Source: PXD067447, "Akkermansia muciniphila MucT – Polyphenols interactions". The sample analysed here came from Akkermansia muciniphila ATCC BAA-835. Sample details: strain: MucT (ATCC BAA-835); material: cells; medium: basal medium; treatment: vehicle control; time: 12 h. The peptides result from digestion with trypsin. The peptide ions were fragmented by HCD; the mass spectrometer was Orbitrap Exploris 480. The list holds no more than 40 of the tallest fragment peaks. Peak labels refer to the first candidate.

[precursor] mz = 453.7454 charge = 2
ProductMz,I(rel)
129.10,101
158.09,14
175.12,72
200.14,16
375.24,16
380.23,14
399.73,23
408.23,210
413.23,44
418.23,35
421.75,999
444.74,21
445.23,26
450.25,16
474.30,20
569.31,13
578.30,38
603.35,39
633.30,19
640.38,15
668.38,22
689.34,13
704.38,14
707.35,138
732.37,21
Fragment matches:
y1	175.12
y3	450.25
y4	578.30
y5	707.35
y6(2+)	418.23
b2	200.14
b6	732.37
y1-17	158.09
y5-18	689.34
precursor-18(2+)	444.74
precursor-17(2+)	445.23
Likeliest peptide: AKEQFQR
Estimated probability: 0.99
Formula: C39H63N13O12; Theoretical neutral mass: 905.4719 Da; Explained intensity: 21%; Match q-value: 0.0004; Protein's organism: Akkermansia muciniphila; Observed mass: 905.476 Da; Residues the ladder does not order: F5-Q6